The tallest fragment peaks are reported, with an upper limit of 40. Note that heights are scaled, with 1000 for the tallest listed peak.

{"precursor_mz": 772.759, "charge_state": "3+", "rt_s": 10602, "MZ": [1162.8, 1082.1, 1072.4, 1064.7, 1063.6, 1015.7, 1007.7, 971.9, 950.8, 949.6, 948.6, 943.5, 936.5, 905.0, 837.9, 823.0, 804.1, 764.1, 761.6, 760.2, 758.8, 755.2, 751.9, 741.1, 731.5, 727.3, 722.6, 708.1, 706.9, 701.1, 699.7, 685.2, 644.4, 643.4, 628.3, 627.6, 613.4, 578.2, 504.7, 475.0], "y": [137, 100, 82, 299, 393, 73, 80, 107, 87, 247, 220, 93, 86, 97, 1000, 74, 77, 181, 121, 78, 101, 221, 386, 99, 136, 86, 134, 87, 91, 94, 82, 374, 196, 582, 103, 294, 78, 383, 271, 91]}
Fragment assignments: 948.6 is y8; 475.0 is y8 2+; 1063.6 is y9 +D; 1162.8 is y10 +V; 837.9 is y15 2+; 643.4 is b3 +[TMT6plex]-HYI; 1007.7 is b7; 578.2 is b8 2+ +F; 627.6 is b9 2+ +V; 685.2 is b10 2+ +D; 936.5 is b14 2+; 971.9 is b15 2+ +A; 731.5 is y13-H2O 2+; 722.6 is b4-H2O; 644.4 is b3 iso1; 1064.7 is y9 iso1
Sequences that fit:
* [TMT6plex]-HYIPPGLFVDPYELASLR [very likely, 90%]
Modified residues: a TMT 6/10/11-plex tag on the N-terminus
Formula: C108[13C]4H167N24[15N]O28
Matched intensity: 60%
Bond coverage: 7 of 17
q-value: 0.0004
Taxon: Mus musculus
Order not shown by the fragments: H1-I3, P4-L7, P11-L14, S16-R18

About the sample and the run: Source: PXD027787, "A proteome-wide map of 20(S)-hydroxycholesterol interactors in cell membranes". The origin of the sample is Mus musculus. The sample: strain: NIH3T3; material: cell lysate; extract: biotinylated 20(S)-hydroxycholesterol probe pulldown; method: TMT10plex labelling, real-time search. Digestion protease: trypsin. How were the ions fragmented? By CID. Low-resolution MS/MS; allow 0.5 m/z on fragment masses.